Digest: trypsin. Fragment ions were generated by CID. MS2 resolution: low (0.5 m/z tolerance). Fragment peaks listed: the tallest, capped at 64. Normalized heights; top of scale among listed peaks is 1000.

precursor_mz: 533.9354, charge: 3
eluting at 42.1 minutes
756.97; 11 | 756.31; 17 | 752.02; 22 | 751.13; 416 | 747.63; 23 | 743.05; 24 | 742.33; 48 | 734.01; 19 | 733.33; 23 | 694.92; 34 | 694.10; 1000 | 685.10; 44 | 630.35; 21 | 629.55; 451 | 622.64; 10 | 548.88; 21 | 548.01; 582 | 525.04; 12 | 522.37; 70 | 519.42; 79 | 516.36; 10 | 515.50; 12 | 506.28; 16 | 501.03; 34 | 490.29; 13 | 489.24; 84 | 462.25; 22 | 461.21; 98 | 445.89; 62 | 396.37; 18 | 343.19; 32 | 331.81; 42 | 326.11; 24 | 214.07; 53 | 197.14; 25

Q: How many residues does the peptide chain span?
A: 13 residues.

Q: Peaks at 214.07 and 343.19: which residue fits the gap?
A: The gap is 129.12, which matches glutamate (E), residue mass 129.04.

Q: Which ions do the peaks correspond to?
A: y11^2 = 694.10; y9^2 = 548.01; y10^2 = 629.55; y12^2 = 751.13; b8-H2O^2 or b8-NH3^2 = 461.21; b4-NH3 = 489.24; y8^2 = 519.42; y7^2 = 445.89; b2 = 214.07; y5^2 = 331.81; b3 = 343.19; b2-NH3 = 197.14; b3-NH3 = 326.11; b4-NH3 iso1 = 490.29

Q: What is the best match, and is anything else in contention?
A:
1. VNEYGFVEAPYRR	99%

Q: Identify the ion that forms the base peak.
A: The annotation at m/z 694.10 is y11^2, which stands for the last 11 residues (EYGFVEAPYRR), charge 2+.

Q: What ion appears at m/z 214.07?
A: The ion b2 gives the peak at m/z 214.07; it corresponds to the first 2 residues (VN), charge 1+.